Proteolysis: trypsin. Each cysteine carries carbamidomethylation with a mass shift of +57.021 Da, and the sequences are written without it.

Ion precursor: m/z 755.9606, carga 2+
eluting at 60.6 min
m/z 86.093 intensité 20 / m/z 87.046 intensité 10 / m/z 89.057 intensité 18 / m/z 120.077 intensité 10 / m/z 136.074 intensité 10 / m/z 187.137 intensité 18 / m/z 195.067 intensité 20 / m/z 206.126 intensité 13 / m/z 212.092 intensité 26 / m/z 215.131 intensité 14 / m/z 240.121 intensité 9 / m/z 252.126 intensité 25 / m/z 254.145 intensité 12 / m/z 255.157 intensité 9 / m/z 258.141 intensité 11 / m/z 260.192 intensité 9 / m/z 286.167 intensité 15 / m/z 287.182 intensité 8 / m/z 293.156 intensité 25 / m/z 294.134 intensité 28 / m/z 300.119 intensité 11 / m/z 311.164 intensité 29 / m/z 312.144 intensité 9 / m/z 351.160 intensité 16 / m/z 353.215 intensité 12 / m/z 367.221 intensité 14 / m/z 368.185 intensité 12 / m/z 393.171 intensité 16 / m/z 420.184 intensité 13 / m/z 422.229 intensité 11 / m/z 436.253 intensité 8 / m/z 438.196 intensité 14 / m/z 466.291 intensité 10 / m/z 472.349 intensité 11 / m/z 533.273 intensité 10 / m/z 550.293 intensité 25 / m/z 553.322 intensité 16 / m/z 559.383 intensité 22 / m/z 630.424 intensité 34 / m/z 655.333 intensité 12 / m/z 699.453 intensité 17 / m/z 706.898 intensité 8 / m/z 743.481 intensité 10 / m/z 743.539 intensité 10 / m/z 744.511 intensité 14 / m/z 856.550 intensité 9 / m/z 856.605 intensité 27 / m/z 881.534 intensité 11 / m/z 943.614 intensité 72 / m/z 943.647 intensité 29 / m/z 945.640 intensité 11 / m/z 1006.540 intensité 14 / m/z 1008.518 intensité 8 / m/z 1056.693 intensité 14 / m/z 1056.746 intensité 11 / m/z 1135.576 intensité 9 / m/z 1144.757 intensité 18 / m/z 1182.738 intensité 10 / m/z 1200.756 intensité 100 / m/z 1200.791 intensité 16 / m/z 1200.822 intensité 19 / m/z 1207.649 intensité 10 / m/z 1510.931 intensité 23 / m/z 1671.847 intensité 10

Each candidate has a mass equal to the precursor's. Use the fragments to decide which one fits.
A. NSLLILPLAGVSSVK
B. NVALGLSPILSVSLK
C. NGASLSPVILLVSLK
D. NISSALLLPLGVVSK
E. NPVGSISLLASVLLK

Option E. Count of matched b and y ions: 0 for A, 2 for B, 2 for C, 1 for D and 8 for E.

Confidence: 99%
Ion assignments: 260.19 y2 | 472.35 y4 | 559.38 y5 | 630.42 y6 | 943.61 y9 | 1056.69 y10 | 1200.76 y12 | 655.33 b7 | 1182.74 y12-H2O | 293.16 b3-H2O | 351.16 b4-NH3 | 438.20 b5-NH3 | 550.29 b6-H2O